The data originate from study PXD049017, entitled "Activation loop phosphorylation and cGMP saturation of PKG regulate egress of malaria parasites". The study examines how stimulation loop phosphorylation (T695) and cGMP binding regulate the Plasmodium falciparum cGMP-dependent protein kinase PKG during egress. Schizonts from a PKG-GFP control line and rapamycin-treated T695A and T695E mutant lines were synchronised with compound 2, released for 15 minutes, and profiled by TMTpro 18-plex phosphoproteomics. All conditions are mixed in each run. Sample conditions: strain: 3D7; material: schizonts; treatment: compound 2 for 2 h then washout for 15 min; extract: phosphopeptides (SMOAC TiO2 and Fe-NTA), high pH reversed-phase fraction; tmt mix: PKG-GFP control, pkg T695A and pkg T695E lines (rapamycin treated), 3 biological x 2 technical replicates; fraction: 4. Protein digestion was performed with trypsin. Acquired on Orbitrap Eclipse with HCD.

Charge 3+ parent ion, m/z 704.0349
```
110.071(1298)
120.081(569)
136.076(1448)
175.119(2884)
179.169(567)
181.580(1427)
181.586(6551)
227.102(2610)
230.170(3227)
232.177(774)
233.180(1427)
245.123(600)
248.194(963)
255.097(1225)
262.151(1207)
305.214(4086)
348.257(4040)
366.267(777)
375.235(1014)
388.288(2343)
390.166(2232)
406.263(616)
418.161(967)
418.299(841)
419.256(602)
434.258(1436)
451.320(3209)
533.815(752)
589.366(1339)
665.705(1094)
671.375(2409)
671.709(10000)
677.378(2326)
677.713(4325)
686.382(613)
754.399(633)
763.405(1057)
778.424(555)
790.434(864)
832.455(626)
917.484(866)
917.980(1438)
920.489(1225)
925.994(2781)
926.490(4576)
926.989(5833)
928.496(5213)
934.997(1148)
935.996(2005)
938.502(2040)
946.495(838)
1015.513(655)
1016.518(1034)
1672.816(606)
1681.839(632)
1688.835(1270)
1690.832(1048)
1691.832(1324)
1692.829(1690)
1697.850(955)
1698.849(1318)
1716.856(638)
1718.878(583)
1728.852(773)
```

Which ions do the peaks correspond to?
175.12 [y1 +R]; 262.15 [y2 +S]; 375.24 [y3 +I]; 589.37 [y5 +TI]; 832.46 [y7 +EN]; 946.50 [y8 +N]; 434.26 [b1 +(tmtpro)-E]; 245.12 [y2-NH3]; 686.38 [y6-NH3]; 1015.51 [y9-H3PO4]; 533.82 [b4-H3PO4 2+]; 406.26 [a1]; 671.38 [parent-H3PO4 3+]; 305.21 [cleaved tag]

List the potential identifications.
(tmtpro)-EMK(tmtpro)S(ph)NENTIISR (99%)